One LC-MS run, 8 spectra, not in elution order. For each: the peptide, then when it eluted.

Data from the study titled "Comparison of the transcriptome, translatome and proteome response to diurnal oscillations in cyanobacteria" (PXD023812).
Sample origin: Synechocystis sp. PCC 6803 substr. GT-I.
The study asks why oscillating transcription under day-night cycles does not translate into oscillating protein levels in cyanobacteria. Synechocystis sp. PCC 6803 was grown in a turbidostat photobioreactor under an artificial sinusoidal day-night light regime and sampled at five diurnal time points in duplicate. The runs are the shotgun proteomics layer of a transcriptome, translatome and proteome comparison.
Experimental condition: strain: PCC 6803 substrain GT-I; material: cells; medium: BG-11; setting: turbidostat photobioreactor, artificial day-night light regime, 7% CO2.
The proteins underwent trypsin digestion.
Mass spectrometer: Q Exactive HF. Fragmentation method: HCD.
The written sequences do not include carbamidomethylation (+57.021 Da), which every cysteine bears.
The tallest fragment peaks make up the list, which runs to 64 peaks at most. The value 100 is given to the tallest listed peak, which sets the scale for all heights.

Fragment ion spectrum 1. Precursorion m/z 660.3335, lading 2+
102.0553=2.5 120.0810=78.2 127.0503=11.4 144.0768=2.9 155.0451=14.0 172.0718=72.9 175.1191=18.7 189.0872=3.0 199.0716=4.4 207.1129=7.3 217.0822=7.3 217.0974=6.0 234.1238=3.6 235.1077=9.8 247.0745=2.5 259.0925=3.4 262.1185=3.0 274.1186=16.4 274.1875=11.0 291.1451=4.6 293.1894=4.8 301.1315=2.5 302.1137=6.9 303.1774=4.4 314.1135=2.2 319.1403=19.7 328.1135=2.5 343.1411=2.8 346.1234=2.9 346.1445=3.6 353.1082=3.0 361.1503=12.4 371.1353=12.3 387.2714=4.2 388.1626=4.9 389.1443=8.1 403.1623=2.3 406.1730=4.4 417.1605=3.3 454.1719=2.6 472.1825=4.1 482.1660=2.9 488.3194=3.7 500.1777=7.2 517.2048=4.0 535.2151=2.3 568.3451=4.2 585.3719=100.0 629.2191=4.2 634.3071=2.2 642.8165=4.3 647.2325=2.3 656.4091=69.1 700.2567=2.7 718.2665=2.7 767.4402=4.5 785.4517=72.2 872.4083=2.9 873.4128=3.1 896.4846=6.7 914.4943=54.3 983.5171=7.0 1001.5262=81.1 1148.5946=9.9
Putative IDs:
- GNFSEEAPTIVR (prob. 99%)
Fragment ions: y5 (585.3719), y9 (1001.5262), immonium F (120.0810), b2 (172.0718), y7 (785.4517), y6 (656.4091), y8 (914.4943), b3 (319.1403), y1 (175.1191), b2-NH3 (155.0451), y2 (274.1875), y10 (1148.5946), int(FS) (235.1077), b4-NH3 (389.1443), int(SE) (217.0822), int(FS-CO) (207.1129), y9-H2O (983.5171), b3-NH3 (302.1137), y8-H2O (896.4846), int(FS-H2O) (217.0974), b4-H2O (388.1626), a3 (291.1451), y7-H2O (767.4402), b4 (406.1730), int(SE-H2O) (199.0716), y5-NH3 (568.3451), y3 (387.2714), b5-H2O (517.2048), y4 (488.3194), int(NF-CO) (234.1238), int(EE) (259.0925), int(SEEA) (417.1605), int(SE-CO) (189.0872), int(NF) (262.1185), a2 (144.0768), int(SEE) (346.1234), b7-NH3 (718.2665), immonium E (102.0553), b3-H2O (301.1315), int(SEE-H2O) (328.1135), b6-NH3 (647.2325), b5 (535.2151)
RT (min): 35.9

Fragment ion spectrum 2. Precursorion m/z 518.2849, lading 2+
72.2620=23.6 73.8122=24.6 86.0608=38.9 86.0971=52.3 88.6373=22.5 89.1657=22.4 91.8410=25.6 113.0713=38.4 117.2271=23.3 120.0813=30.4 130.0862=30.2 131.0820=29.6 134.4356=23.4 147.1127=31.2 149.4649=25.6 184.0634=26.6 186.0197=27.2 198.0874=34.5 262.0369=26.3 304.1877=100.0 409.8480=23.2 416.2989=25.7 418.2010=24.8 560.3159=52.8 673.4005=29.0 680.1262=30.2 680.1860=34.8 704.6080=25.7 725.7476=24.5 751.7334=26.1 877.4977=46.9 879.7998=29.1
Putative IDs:
- GTGFLNWLK (prob. 99%)
Fragment ions: y4 (560.3159), immonium L/I (86.0971), y7 (877.4977), b3-H2O (198.0874), y1 (147.1127), immonium F (120.0813), y1-NH3 (130.0862), a2 (131.0820), y5 (673.4005)
RT (min): 55.2

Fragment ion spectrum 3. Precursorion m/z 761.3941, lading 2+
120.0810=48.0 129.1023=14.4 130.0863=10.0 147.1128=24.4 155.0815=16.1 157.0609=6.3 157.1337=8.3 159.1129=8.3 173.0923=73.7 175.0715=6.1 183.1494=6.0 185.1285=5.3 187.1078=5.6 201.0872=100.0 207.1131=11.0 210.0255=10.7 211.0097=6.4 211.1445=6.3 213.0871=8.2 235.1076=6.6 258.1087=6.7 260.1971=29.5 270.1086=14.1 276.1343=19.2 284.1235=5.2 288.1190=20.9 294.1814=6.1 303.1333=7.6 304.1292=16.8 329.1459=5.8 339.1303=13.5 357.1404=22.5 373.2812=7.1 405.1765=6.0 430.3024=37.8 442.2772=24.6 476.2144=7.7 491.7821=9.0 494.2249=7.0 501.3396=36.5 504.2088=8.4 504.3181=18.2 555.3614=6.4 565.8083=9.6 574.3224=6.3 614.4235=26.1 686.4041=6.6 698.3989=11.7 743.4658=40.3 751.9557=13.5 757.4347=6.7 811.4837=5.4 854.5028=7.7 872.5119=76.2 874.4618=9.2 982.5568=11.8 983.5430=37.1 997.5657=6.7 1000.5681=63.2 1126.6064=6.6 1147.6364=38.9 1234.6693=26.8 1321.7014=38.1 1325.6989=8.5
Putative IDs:
- AESSFQEELAGLLK (prob. 99%)
Fragment ions: b2 (201.0872), y8 (872.5119), a2 (173.0923), y9 (1000.5681), immonium F (120.0810), y7 (743.4658), y10 (1147.6364), y12 (1321.7014), y4 (430.3024), y9-NH3 (983.5430), y5 (501.3396), y2 (260.1971), y11 (1234.6693), y6 (614.4235), y1 (147.1128), b4-H2O (357.1404), b3 (288.1190), int(FQ) (276.1343), y1-H2O (129.1023), b3-H2O (270.1086), y9-H2O (982.5568), int(SF-CO) (207.1131), y1-NH3 (130.0863), y10-NH3^2 (565.8083), y9-H2O^2 (491.7821), b5-H2O (504.2088), int(LA-CO) (157.1337), y8-H2O (854.5028), y3 (373.2812), int(QE) (258.1087), int(SF) (235.1076), y10^2 (574.3224), int(SS-H2O) (157.0609), int(SS) (175.0715), int(FQE) (405.1765), int(LA) (185.1285)
RT (min): 59.3

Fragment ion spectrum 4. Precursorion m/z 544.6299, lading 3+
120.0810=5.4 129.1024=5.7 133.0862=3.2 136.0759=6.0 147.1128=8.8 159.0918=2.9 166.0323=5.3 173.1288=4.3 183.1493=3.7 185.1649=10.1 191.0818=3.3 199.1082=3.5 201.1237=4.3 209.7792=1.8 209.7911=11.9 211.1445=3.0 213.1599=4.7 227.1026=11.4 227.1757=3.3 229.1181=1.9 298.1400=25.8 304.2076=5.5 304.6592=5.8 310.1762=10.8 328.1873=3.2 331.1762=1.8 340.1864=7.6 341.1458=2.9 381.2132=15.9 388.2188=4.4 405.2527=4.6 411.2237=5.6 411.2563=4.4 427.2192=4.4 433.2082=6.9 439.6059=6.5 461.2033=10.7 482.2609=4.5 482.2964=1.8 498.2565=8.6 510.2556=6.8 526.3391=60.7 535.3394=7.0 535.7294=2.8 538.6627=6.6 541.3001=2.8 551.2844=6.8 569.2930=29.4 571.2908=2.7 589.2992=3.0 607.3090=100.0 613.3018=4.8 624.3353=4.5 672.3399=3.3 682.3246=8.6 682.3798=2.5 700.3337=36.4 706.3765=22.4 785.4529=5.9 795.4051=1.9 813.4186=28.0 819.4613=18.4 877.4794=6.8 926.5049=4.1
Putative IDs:
- SPLEAAMILVPEAYK (prob. 98%)
Fragment ions: y5 (607.3090), b7 (700.3337), b6 (569.2930), b8 (813.4186), int(PEA) (298.1400), y6 (706.3765), y7 (819.4613), y3 (381.2132), int(PE) (227.1026), y2 (310.1762), int(PEAY) (461.2033), int(LV-CO) (185.1649), y1 (147.1128), b5 (498.2565), b7-H2O (682.3246), int(PLE) (340.1864), b6-H2O (551.2844), y4 (510.2556), immonium Y (136.0759), y1-H2O (129.1024), int(PLEA) (411.2237), int(PLEAAM) (613.3018), int(LV) (213.1599), int(PLEAA) (482.2609), b4 (427.2192), b9 (926.5049), int(PL-CO) (183.1493), int(PE-CO) (199.1082), a7 (672.3399), int(IL) (227.1757), y5-H2O (589.2992), int(PL) (211.1445), a6 (541.3001), b8-H2O (795.4051)
RT (min): 61.2

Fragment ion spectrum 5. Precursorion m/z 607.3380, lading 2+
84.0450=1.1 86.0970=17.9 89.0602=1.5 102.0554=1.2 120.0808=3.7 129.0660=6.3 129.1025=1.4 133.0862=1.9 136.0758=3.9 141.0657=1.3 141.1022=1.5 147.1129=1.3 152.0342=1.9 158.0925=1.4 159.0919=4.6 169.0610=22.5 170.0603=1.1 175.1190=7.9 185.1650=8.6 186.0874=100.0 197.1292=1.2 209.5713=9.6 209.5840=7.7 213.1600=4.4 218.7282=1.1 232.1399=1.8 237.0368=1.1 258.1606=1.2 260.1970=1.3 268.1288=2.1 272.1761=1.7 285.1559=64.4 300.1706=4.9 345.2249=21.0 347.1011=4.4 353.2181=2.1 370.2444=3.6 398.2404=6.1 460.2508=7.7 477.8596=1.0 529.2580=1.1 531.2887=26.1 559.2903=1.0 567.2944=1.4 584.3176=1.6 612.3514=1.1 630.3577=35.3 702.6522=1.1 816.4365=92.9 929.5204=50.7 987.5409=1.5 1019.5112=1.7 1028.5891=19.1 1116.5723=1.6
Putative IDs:
- GQVIWVADLGR (prob. 99%)
Fragment ions: b2 (186.0874), y7 (816.4365), b3 (285.1559), y8 (929.5204), y6 (630.3577), y5 (531.2887), b2-NH3 (169.0610), y3 (345.2249), y9 (1028.5891), immonium L/I (86.0970), int(VI-CO) (185.1650), y1 (175.1190), y4 (460.2508), b4 (398.2404), int(IW) (300.1706), immonium W (159.0919), int(VI) (213.1600), a4 (370.2444), b3-NH3 (268.1288), y2 (232.1399), int(IW-CO) (272.1761), b5 (584.3176), a2 (158.0925), b5-NH3 (567.2944), immonium Q-NH3 (84.0450), y6-H2O (612.3514)
RT (min): 50.2

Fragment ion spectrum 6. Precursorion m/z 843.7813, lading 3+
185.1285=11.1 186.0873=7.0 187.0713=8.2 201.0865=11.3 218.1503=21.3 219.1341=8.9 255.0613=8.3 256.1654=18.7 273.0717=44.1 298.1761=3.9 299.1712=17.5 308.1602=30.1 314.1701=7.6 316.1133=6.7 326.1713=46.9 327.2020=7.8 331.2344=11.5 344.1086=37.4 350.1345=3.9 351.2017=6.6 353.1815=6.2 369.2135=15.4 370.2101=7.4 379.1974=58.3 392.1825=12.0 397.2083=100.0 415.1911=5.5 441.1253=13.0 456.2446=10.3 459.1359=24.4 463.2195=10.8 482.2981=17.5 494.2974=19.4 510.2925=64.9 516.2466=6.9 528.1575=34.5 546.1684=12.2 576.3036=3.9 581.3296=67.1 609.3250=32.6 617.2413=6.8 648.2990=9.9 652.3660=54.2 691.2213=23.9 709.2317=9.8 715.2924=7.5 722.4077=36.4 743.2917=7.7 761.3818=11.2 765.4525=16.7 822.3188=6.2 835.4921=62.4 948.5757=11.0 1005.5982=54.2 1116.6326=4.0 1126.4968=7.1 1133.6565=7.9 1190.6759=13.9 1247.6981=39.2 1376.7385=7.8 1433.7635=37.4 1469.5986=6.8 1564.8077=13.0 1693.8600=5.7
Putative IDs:
- [Gln->pyro-Glu]-QLTAIAALAEMGEGGQGILLDYLAK (prob. 99%)
Fragment ions: b4 (397.2083), b6 (581.3296), b5 (510.2925), y7 (835.4921), b4-H2O (379.1974), y9 (1005.5982), b7 (652.3660), b3 (326.1713), y12 (1247.6981), y14 (1433.7635), y6 (722.4077), y5 (609.3250), b3-H2O (308.1602), y2 (218.1503), y4 (494.2974), int(AIA) (256.1654), a5 (482.2981), int(QGI) (299.1712), b8 (765.4525), a4 (369.2135), y11 (1190.6759), y15 (1564.8077), int(LDY) (392.1825), y3 (331.2344), int(AE) (201.0865), int(AI) (185.1285), y8 (948.5757), int(DYLA) (463.2195), int(GE) (187.0713), y10 (1133.6565), y13 (1376.7385), int(AIAA) (327.2020), int(LAE) (314.1701), int(GQ) (186.0873), y16 (1693.8600), y10-NH3 (1116.6326), a3 (298.1761)
RT (min): 93.9

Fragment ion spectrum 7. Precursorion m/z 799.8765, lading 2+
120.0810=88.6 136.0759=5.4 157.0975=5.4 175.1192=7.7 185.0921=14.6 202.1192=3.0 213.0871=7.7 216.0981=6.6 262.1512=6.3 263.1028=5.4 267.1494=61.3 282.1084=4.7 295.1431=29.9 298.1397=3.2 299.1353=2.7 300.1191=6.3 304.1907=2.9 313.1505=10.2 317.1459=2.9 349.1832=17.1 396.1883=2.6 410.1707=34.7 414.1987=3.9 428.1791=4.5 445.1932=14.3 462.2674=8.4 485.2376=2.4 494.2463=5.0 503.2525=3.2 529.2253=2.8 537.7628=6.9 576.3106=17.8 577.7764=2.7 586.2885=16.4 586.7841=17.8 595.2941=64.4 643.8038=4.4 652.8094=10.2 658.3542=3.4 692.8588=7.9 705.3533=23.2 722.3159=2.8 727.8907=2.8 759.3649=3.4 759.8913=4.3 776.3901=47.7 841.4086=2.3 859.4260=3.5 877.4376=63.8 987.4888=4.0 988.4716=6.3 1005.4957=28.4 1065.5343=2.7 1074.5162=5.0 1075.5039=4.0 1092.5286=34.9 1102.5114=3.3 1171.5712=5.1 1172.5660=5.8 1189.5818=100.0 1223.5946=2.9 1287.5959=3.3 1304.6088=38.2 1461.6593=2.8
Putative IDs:
- FFDPSQTAENLSSR (prob. 99%)
Fragment ions: y11 (1189.5818), immonium F (120.0810), y11^2 (595.2941), y8 (877.4376), a2 (267.1494), y7 (776.3901), y12 (1304.6088), y10 (1092.5286), b3 (410.1707), b2 (295.1431), y9 (1005.4957), y6 (705.3533), y11-NH3^2 (586.7841), y5 (576.3106), y3 (349.1832), y11-H2O^2 (586.2885), int(PS) (185.0921), y12^2 (652.8094), int(PSQ) (313.1505), y4 (462.2674), int(DP) (213.0871), y1 (175.1192), y10-H2O^2 (537.7628), int(SQ) (216.0981), y2 (262.1512), y9-NH3 (988.4716), int(DPS) (300.1191), y11-H2O isotope (1172.5660), int(PS-CO) (157.0975), int(FD) (263.1028), y11-H2O (1171.5712), y10-H2O (1074.5162), y9-H2O^2 (494.2463), int(DPS-H2O) (282.1084), int(DPSQ) (428.1791), y12-H2O^2 (643.8038), y10-NH3 (1075.5039), y9-H2O (987.4888), int(PSQT) (414.1987), y8-H2O (859.4260), y7-NH3 (759.3649), y9^2 (503.2525), int(SQT) (317.1459), b6 (722.3159), int(SQT-H2O) (299.1353), int(PSQTA) (485.2376)
RT (min): 42.2

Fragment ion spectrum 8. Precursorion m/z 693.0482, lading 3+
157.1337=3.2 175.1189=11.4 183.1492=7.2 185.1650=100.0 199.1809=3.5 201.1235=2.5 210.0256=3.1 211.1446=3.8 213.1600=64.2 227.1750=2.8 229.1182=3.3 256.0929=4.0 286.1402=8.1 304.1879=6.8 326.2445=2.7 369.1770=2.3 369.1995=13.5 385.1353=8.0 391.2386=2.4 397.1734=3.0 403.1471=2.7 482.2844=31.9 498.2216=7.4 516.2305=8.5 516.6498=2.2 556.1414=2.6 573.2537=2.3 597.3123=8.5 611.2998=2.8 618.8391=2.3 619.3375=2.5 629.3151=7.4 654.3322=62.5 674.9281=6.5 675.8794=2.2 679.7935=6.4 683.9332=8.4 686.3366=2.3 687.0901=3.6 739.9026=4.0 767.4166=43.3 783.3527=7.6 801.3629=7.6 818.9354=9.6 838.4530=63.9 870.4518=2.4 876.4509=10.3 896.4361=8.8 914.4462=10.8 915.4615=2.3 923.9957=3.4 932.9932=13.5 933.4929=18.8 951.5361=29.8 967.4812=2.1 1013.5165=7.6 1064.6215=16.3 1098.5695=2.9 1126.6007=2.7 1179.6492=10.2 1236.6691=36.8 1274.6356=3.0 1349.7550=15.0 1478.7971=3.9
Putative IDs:
- VILDGTELGDLLALGDIGHR (prob. 99%)
Fragment ions: a2 (185.1650), b2 (213.1600), y8 (838.4530), y6 (654.3322), y7 (767.4166), y12 (1236.6691), y4 (482.2844), y9 (951.5361), y18^2 isotope (933.4929), y10 (1064.6215), y13 (1349.7550), y18^2 (932.9932), y3 (369.1995), y1 (175.1189), y17^2 (876.4509), y11 (1179.6492), y16^2 (818.9354), y5 (597.3123), int(LDG) (286.1402), b10 (1013.5165), y14^2 (739.9026), y14 (1478.7971), int(IL-CO) (199.1809), y18-H2O^2 (923.9957), int(LD) (229.1182), int(IL) (227.1750), int(DGTE) (403.1471), b11 (1126.6007), b3 (326.2445), int(LD-CO) (201.1235), y12^2 isotope (619.3375), y12^2 (618.8391)
RT (min): 66.2